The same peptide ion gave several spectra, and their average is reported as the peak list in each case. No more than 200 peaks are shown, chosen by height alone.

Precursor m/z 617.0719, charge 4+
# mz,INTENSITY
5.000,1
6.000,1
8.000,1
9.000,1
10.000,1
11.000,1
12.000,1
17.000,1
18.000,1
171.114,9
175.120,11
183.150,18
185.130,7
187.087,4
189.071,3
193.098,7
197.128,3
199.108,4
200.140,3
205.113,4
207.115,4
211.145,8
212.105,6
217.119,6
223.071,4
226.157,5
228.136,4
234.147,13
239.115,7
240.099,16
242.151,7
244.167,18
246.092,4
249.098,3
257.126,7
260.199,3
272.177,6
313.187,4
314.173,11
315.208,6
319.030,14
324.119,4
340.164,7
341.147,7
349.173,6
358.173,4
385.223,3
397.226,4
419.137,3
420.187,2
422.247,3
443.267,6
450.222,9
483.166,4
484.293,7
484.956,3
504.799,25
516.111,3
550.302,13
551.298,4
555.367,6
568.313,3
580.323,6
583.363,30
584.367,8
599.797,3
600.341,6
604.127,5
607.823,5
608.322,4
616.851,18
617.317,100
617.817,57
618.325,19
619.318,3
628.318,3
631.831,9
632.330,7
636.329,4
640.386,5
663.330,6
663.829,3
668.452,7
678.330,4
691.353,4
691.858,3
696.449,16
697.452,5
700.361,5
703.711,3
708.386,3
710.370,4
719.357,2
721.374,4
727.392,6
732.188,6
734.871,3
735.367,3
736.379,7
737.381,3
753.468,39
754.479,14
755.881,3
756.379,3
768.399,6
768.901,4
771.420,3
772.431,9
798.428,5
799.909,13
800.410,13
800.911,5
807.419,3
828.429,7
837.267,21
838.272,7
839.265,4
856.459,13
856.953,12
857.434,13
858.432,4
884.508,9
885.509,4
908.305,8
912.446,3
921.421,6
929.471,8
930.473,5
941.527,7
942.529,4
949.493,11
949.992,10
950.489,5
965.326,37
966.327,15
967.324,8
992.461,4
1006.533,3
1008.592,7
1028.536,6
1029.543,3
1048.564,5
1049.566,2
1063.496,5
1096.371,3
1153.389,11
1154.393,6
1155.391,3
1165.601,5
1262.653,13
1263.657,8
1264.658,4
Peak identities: [(244.167, "y2+ +PK"), (315.208, "y3+ +A"), (443.267, "y4+ +Q"), (580.323, "y5+ +H"), (727.392, "y6+ +F"), (798.428, "y7+ +A"), (929.471, "y8+ +M"), (1028.536, "y9+ +V"), (1165.601, "y10+ +H"), (1262.653, "y11+ +P"), (631.831, "y11++"), (700.361, "y12++ +H"), (799.909, "y14++ +AQ"), (856.459, "y15++ +L"), (949.493, "y16++ +W"), (257.126, "b2+ +QQ"), (358.173, "b3+ +T"), (568.313, "b5+ +PL"), (226.157, "y2-H2O+"), (710.370, "y6-NH3+"), (912.446, "y8-NH3+"), (755.881, "y13-NH3++"), (239.115, "b2-H2O+"), (240.099, "b2-NH3+"), (340.164, "b3-H2O+"), (341.147, "b3-NH3+"), (550.302, "b5-H2O+"), (736.379, "b6-H2O+"), (1048.564, "b9-H2O+"), (313.187, "LAQ internal"), (397.226, "PLW internal"), (484.293, "LWLA internal"), (551.298, "b5-H2O+ 13C"), (632.330, "y11++ 13C"), (737.381, "b6-H2O+ 13C"), (756.379, "y13-NH3++ 13C"), (800.410, "y14++ 13C"), (800.911, "y14++ 13C2"), (856.953, "y15++ 13C"), (930.473, "y8+ 13C"), (949.992, "y16++ 13C"), (950.489, "y16++ 13C2"), (1029.543, "y9+ 13C"), (1049.566, "b9-H2O+ 13C"), (1263.657, "y11+ 13C"), (1264.658, "y11+ 13C2")]
Suggested sequence: QQTPLWLAQHPHVMAFHQAPK
Assignment confidence: 99%
Mods: none
Formula: C114H169N33O27S
Theoretical neutral mass: 2464.2586 Da
Explained intensity: 27%

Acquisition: Sample organism: Escherichia coli. Frag. method: HCD.